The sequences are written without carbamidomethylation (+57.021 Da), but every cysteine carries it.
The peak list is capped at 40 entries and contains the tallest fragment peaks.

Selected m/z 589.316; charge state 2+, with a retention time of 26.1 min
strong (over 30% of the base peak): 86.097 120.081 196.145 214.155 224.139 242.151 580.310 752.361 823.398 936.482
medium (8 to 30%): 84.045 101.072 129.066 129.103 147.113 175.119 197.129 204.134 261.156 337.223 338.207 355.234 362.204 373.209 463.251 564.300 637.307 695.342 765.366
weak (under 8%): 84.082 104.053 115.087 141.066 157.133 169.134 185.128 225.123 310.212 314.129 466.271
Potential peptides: {"QLLAGMTTTGGK": "99%"}
Theoretical neutral mass: 1176.6173 Da
Explained intensity: 76%
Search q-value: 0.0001
Order not fixed by the main ion series: Q1-L2
Interpreted peaks: 86.097 Imm-L/I; 214.155 a2; 752.361 y8; 823.398 y9; 936.482 y10; 224.139 b2-H2O; 580.310 prec-H2O(2+); 242.151 b2; 338.207 b3-NH3; 362.204 y4; 261.156 y3; 564.300 y6; 101.072 a1; 129.103 y1-H2O; 355.234 b3; 463.251 y5; 84.045 Imm-Q-NH3; 129.066 int(AG); 695.342 y7; 147.113 y1; 337.223 b3-H2O; 204.134 y2; 84.082 Imm-K-NH3; 225.123 b2-NH3; 157.133 int(LA-CO); 466.271 b5-NH3; 104.053 Imm-M; 185.128 int(LA)

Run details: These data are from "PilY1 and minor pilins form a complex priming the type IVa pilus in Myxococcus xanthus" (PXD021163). Sample from Myxococcus xanthus DK 1622. Cells lysed in 2% SLS at 95 °C, reduced (TCEP), alkylated (iodoacetamide), acetone precipitated, trypsin digested, C18 desalted; nanoLC C18 120 min gradient on Q Exactive Plus, data-dependent MS/MS, label-free quantification (iBAQ). Conditions of this sample: strain: DK1622 derivative. Protease used: trypsin.